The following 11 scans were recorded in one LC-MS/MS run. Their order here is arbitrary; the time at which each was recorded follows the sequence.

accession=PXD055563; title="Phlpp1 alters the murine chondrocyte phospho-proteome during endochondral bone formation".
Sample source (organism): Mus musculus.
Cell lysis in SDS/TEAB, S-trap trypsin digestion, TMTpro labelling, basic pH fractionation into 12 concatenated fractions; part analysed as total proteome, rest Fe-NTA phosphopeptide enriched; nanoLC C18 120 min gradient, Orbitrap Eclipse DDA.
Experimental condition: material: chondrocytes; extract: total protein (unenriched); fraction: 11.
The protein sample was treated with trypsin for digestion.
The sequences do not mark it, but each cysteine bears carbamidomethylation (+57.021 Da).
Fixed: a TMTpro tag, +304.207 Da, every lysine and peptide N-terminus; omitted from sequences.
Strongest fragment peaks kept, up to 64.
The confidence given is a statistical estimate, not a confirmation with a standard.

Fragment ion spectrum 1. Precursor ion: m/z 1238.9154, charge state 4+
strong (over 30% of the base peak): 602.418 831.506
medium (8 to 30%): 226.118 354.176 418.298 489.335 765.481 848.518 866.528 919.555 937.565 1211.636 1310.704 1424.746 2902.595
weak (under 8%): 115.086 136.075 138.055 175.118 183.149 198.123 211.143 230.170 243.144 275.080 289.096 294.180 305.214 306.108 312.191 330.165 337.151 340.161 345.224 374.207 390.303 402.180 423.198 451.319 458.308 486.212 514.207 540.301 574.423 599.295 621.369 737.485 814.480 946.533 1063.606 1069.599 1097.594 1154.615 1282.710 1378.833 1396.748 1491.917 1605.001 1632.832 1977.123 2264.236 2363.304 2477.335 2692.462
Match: LALYTACGGVNPQQCLPITLDVGTENEELLKDPLYIGLR
Probability correct: 99%
Interpreted peaks:
ion	m/z
y1	175.118
y3	345.224
y4	458.308
y5	621.369
y7	831.506
y8	946.533
y9	1378.833
y10	1491.917
y11	1605.001
y14	1977.123
y17	2264.236
y18	2363.304
y21	2692.462
y23	2902.595
b1	418.298
b2	489.335
b3	602.418
b4	765.481
b5	866.528
b6	937.565
b7	1097.594
b8	1154.615
b9	1211.636
b10	1310.704
b11	1424.746
y7-17	814.480
b5-18	848.518
b6-18	919.555
b13-17	1632.832
a1	390.303
a3	574.423
a4	737.485
a7	1069.599
a10	1282.710
a11	1396.748
internal-LP-28	183.149
internal-PQ-28	198.123
internal-LP	211.143
internal-PQ	226.118
internal-CGG	275.080
internal-QC	289.096
internal-PIT-18	294.180
internal-PIT	312.191
internal-TLD	330.165
internal-NPQ	340.161
internal-PQQ	354.176
internal-PLY	374.207
internal-QCL	402.180
internal-PQQC	514.207
internal-PITLD	540.301
immonium Y	136.075
cleaved tag	305.214
tR = 125.0 min

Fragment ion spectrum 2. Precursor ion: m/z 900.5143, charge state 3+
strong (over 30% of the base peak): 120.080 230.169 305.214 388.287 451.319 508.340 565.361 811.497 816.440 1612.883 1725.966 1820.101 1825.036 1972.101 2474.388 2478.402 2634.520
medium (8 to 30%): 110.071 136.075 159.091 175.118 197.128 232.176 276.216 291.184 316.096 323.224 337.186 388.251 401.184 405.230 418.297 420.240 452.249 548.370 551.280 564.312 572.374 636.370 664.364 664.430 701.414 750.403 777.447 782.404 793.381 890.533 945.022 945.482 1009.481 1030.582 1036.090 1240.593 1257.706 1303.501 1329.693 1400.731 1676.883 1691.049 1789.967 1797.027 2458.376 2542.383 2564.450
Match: M[Oxidation]LAEDELRDAVLLVFVNK
Probability correct: 99%
Interpreted peaks:
ion	m/z
y1	451.319
y2	565.361
y3	664.430
y4	811.497
y12	1691.049
y13	1820.101
b1	452.249
b3	636.370
b6	1009.481
b11^2+	782.404
b12	1676.883
b13	1789.967
b14^2+	945.022
b3-64	572.374
b4-64	701.414
b5-64	816.440
b6-64	945.482
b9-64	1329.693
b10-64	1400.731
b12-64	1612.883
b13-64	1725.966
b14-64	1825.036
b15-64	1972.101
immonium F	120.080
cleaved tag	305.214
tR = 127.8 min

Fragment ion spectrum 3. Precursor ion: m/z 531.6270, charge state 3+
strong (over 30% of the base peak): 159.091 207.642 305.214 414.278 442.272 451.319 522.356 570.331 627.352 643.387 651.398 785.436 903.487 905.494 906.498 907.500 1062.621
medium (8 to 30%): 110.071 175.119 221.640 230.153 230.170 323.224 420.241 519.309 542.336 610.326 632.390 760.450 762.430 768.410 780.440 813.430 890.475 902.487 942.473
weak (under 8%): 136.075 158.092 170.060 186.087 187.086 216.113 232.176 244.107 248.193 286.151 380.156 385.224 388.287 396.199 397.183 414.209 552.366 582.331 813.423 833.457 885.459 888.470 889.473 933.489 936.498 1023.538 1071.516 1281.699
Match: HQGWEEAK
Probability correct: 99%
Interpreted peaks:
ion	m/z
y1	451.319
y2	522.356
y3	651.398
y4	780.440
y6	1023.538
b1	442.272
b1^2+	221.640
b2	570.331
b3	627.352
b4	813.430
b5	942.473
b6	1071.516
y4-18	762.430
b3-17	610.326
a1	414.278
a2	542.336
a4	785.436
internal-QG-28	158.092
internal-QG	186.087
internal-GW-28	216.113
internal-GW	244.107
immonium H	110.071
immonium W	159.091
cleaved tag	305.214
tR = 44.5 min

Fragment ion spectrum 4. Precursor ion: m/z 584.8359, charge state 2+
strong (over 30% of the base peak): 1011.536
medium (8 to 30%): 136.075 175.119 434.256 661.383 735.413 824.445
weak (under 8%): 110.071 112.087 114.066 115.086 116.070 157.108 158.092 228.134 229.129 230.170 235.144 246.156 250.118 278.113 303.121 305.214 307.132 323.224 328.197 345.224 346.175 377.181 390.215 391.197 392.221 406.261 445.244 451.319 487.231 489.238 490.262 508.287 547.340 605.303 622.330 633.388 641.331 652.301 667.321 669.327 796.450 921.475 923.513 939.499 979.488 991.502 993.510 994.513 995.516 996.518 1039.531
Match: ELNYVAR
Probability correct: 99%
Interpreted peaks:
ion	m/z
y1	175.119
y2	246.156
y3	345.224
y4	508.287
y5	622.330
y6	735.413
b1	434.256
b2	547.340
b3	661.383
b4	824.445
b5	923.513
y1-18	157.108
y1-17	158.092
y2-17	229.129
y3-17	328.197
y5-17	605.303
a1	406.261
a3	633.388
a4	796.450
internal-NYV	377.181
internal-LNY	391.197
internal-LNYV	490.262
immonium R-17	112.087
immonium Y	136.075
cleaved tag	305.214
tR = 55.9 min

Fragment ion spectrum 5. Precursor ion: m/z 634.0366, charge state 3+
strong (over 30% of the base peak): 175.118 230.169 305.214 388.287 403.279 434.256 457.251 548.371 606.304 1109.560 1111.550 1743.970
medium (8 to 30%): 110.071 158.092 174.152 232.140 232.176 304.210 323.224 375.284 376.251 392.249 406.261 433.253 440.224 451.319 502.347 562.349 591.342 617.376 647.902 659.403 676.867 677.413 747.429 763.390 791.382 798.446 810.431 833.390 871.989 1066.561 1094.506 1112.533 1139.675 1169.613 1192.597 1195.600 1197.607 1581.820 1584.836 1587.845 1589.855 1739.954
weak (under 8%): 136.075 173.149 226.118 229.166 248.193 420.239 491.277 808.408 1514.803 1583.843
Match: EGDGQKEPK
Probability correct: 99%
Interpreted peaks:
ion	m/z
y1	451.319
y2	548.371
y3	677.413
y6^2+	647.902
b1	434.256
b2	491.277
b3	606.304
b5	791.382
b7^2+	676.867
y3-18	659.403
a1	406.261
a5	763.390
internal-GQKE	747.429
cleaved tag	305.214
tR = 38.6 min

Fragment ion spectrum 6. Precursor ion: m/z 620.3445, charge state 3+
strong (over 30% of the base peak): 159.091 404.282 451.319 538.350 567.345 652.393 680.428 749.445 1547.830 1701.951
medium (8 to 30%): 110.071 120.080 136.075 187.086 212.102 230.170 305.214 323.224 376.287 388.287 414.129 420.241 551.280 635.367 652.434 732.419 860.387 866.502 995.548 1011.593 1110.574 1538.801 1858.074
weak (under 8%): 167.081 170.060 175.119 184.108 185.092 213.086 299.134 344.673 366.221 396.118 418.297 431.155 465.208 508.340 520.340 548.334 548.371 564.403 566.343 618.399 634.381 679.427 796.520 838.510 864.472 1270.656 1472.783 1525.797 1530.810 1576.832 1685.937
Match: VYLWEDPNSK
Probability correct: 99%
Interpreted peaks:
ion	m/z
y1	451.319
y2	538.350
y3	652.393
y4	749.445
y5	864.472
b1	404.282
b2	567.345
b3	680.428
b4	866.502
b5	995.548
b6	1110.574
y2-18	520.340
y3-18	634.381
y3-17	635.367
y4-17	732.419
y4-18^2+	366.221
a1	376.287
a3	652.434
a4	838.510
internal-PN-28	184.108
internal-DP-28	185.092
internal-PN	212.102
internal-DP	213.086
internal-PNS	299.134
internal-WED	431.155
immonium Y	136.075
immonium W	159.091
cleaved tag	305.214
tR = 92.6 min

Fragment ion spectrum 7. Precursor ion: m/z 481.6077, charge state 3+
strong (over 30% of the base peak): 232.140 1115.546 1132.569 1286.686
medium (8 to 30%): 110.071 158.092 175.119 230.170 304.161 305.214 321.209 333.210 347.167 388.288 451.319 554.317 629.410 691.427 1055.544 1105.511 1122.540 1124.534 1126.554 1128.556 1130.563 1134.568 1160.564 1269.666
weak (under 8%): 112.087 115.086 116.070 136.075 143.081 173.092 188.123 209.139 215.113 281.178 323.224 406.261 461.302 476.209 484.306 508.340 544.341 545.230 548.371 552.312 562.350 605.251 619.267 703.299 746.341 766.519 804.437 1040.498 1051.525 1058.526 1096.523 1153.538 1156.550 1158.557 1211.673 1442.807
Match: TKEEDGR
Probability correct: 99%
Interpreted peaks:
ion	m/z
y1	175.119
y2	232.140
y3	347.167
y4	476.209
y5	605.251
b1	406.261
b3^2+	484.306
b5	1211.673
y1-17	158.092
y2-17	215.113
parent	1442.807
immonium R-17	112.087
cleaved tag	305.214
tR = 24.8 min

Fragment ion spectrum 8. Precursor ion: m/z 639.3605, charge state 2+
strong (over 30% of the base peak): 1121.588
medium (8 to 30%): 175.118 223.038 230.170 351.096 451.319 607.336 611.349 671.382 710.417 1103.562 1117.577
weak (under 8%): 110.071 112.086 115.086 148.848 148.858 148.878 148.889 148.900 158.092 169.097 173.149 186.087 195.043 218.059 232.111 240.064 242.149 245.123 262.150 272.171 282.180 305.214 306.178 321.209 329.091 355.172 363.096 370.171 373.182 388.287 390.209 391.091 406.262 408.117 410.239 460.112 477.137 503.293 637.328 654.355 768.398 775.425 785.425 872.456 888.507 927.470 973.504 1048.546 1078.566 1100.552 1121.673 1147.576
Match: TSNPALQSR
Probability correct: 99%
Interpreted peaks:
ion	m/z
y1	175.118
y2	262.150
y3	390.209
y4	503.293
y6	671.382
y7	785.425
y8	872.456
b1	406.262
b3	607.336
b5	775.425
b6	888.507
y1-17	158.092
y2-17	245.123
y3-17	373.182
y6-17	654.355
y7-17	768.398
immonium R-17	112.086
cleaved tag	305.214
tR = 34.9 min

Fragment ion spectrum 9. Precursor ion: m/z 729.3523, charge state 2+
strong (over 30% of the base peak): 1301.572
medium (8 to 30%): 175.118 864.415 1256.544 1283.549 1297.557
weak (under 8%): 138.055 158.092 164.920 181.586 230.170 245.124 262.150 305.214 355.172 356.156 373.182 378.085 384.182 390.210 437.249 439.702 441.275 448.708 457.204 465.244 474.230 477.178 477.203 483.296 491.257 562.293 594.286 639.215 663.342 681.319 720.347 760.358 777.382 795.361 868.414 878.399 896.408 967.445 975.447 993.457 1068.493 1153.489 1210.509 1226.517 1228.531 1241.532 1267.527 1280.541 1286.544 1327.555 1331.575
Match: CESNTATQSR
Probability correct: 99%
Interpreted peaks:
ion	m/z
y1	175.118
y2	262.150
y3	390.210
y4	491.257
y5	562.293
y6	663.342
y7	777.382
y8	864.415
y9	993.457
b1	465.244
b2	594.286
b3	681.319
b4	795.361
b5	896.408
b6	967.445
b7	1068.493
y1-17	158.092
y2-17	245.124
y3-17	373.182
y4-17	474.230
y7-17	760.358
y9-18	975.447
b5-18	878.399
a1	437.249
a5	868.414
parent-18^2+	720.347
cleaved tag	305.214
tR = 18.1 min

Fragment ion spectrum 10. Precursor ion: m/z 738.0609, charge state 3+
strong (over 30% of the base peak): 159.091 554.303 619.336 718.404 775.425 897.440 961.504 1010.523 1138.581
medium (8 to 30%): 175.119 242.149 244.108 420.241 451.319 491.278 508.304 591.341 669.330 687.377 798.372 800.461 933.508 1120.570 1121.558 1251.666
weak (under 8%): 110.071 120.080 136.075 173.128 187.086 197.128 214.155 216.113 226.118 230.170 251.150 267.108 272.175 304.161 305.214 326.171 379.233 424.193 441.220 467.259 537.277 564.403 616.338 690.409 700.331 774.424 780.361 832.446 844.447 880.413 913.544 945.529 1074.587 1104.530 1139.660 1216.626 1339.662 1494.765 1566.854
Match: DAQVGWIQIVEDLHER
Probability correct: 99%
Interpreted peaks:
ion	m/z
y1	175.119
y2	304.161
y3	441.220
y4	554.303
y5	669.330
y6	798.372
y7	897.440
y8	1010.523
y9	1138.581
y10	1251.666
y12	1494.765
b1	420.241
b2	491.278
b3	619.336
b4	718.404
b5	775.425
b6	961.504
b7	1074.587
y3-17	424.193
y4-17	537.277
y6-18	780.361
y7-17	880.413
y9-18	1120.570
y9-17	1121.558
a3	591.341
a4	690.409
a6	933.508
internal-IQ-28	214.155
internal-GW-28	216.113
internal-IQ	242.149
internal-GW	244.108
internal-LH	251.150
internal-HE	267.108
immonium H	110.071
immonium W	159.091
cleaved tag	305.214
tR = 111.9 min

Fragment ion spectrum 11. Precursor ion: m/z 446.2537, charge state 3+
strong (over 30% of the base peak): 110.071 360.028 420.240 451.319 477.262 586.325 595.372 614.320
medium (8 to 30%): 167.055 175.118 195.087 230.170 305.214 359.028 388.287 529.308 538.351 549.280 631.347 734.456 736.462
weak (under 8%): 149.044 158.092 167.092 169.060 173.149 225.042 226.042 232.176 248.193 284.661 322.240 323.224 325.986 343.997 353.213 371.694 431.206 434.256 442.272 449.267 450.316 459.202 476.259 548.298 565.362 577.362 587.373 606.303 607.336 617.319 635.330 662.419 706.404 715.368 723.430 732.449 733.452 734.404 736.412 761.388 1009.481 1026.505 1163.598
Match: DGHQGSK
Probability correct: 99%
Interpreted peaks:
ion	m/z
y1	451.319
y2	538.351
y3	595.372
y4	723.430
b1	420.240
b2	477.262
b3	614.320
b4^2+	371.694
y3-18	577.362
y4-17	706.404
y4-18^2+	353.213
a2	449.267
a3	586.325
internal-GH-28	167.092
internal-GH	195.087
immonium H	110.071
cleaved tag	305.214
tR = 20.2 min